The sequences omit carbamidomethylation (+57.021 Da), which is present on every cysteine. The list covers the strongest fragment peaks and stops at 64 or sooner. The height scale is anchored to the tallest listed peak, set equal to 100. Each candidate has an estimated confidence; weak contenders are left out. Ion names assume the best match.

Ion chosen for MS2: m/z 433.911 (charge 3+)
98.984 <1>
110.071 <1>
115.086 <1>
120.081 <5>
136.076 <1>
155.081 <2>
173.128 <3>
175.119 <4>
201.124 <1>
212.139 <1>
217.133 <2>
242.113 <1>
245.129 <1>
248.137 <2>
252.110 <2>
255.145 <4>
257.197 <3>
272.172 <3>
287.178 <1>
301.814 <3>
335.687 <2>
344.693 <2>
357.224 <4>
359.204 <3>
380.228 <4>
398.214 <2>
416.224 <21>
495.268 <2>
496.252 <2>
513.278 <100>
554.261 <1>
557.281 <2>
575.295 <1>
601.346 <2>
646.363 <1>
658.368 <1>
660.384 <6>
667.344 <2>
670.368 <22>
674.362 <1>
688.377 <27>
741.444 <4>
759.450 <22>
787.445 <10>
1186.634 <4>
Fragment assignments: 120.081 [F immonium], 155.081 [internal PG], 173.128 [a(2)], 175.119 [y(1)], 201.124 [b(2)], 217.133 [internal PF-CO], 242.113 [internal PGS], 245.129 [internal PF], 248.137 [y(5)-H2O^2+], 255.145 [y(2)-NH3], 272.172 [y(2)], 335.687 [b(6)-H2O^2+], 344.693 [b(6)^2+], 357.224 [b(3)], 359.204 [y(3)], 398.214 [y(4)-H2O], 416.224 [y(4)], 495.268 [y(5)-H2O], 496.252 [y(5)-NH3], 513.278 [y(5)], 601.346 [b(5)], 660.384 [a(6)], 670.368 [b(6)-H2O], 688.377 [b(6)], 759.450 [a(7)], 787.445 [b(7)], 1186.634 [y(11)]
Candidates, best first:
#1 ISRPFSVPGSPR, secure
Modified residues: none
Backbone bonds with an ion: 10 of 11
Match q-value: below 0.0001
Protein's organism: Sordaria macrospora

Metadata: This sample is of Sordaria macrospora origin. Sample details: strain: R19027 (wild type); genotype: wild type; genome: PRJNA391581; material: mycelium; time: 7 days; medium: BMM liquid medium; method: trypsin digestion, pH 8. Cleavage enzyme: trypsin.